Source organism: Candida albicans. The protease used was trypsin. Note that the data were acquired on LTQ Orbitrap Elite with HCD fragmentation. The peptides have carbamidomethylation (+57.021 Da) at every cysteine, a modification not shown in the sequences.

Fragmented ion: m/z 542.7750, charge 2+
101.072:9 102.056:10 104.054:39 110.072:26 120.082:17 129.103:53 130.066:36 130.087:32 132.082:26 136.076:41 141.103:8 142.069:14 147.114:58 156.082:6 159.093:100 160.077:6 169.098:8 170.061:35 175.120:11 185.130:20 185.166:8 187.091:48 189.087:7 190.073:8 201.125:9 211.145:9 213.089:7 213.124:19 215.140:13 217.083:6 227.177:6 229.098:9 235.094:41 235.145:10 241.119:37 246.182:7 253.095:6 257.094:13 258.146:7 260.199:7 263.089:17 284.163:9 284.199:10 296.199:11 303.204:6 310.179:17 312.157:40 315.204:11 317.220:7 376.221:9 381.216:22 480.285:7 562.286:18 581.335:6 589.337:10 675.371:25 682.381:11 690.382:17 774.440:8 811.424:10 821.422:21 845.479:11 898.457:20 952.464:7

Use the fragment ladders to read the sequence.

The precursor's neutral mass is 1083.535 Da, given m/z 542.7750 and charge 2+.

y ions: C-terminus first, starting mass water plus a proton (19.018):
y1 147.114: +128.096 = K
y2 310.179: +163.065 = Y
y3 381.216: +71.037 = A
y4 480.285: +99.069 = V
y5 581.335: +101.050 = T
y6 682.381: +101.046 = T
y7 811.424: +129.043 = E
y8 898.457: +87.033 = S
Mass difference, last y ion to MH+: 186.09 = W

The peptide comes out as WSETTVAYK, calculated mass 1083.524 Da.

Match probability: 90%
Peak labels: 102.06 imm(E) | 129.10 y1-H2O | 130.09 y1-NH3 | 136.08 imm(Y) | 147.11 y1 | 159.09 imm(W) | 310.18 y2 | 381.22 y3 | 480.29 y4 | 581.34 y5 | 682.38 y6 | 811.42 y7 | 898.46 y8
Likely interfering peptide: MMMTSGQAVK, charge 2, m/z 542.26; its peaks: 246.18 y2 | 263.09 b2 | 317.22 y3 | 589.34 y6 | 690.38 y7 | 821.42 y8 | 952.46 y9